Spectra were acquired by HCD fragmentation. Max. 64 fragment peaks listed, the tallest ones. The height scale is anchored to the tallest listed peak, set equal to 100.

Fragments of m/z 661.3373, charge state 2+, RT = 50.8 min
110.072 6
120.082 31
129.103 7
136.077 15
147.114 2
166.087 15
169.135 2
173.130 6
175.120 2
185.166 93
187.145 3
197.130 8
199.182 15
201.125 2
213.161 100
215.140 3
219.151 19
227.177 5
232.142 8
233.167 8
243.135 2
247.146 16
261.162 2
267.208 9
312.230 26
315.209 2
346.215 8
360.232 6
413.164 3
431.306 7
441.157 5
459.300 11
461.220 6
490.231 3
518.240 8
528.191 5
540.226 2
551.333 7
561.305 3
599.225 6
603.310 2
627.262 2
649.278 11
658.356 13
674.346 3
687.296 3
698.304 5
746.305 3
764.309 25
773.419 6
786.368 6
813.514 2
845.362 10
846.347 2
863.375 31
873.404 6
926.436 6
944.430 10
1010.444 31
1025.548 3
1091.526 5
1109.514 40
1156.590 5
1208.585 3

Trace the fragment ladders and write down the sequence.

The 2+ precursor ion, m/z 661.3373, has neutral mass 1320.660 Da.

y series read C-terminus first; origin at water plus a proton (19.018):
y1 166.087: +147.069 = F
y? 461.220: +295.133 = a gap of unknown composition
y? 518.240: +57.020 = G
y? 649.278: +131.038 = M
y? 764.309: +115.031 = D
y? 863.375: +99.066 = V
y? 1010.444: +147.069 = F
y? 1109.514: +99.070 = V
y? 1208.585: +99.071 = V
From the last y ion to the whole peptide (MH+): 113.08 = L/I

In the b series, reading runs from the N-terminus and begins at a proton (1.007):
b2 213.161: +212.154 = a gap that could be L/I + V
b3 312.230: +99.069 = V
b4 459.300: +147.070 = F
b? 1156.590: +697.290 = a gap of unknown composition
From the end of the b ladder to the whole peptide (MH+, less water): 147.07 = F

The steps fix LVVFVDMG<295.133>F, where a mass stands for residues that they leave open. Mass does not tell L from I, so L stands for either.

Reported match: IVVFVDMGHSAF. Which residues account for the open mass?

- HSA: calculated 295.128, observed 295.133
Its calculated mass is 1320.654 Da, and the precursor gives 1320.660.

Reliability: 99%
Matched peaks:
110.072	imm(H)
120.082	imm(F)
166.087	y(1)
185.166	a(2)
213.161	b(2)
219.151	internal VF-CO
247.146	internal VF
312.230	b(3)
346.215	internal VVF
413.164	internal MGHS
431.306	a(4)
441.157	internal DMGH
459.300	b(4)
461.220	y(4)
518.240	y(5)
649.278	y(6)
746.305	y(7)-H2O
764.309	y(7)
845.362	y(8)-H2O
863.375	y(8)
1010.444	y(9)
1109.514	y(10)
1156.590	b(11)
1208.585	y(11)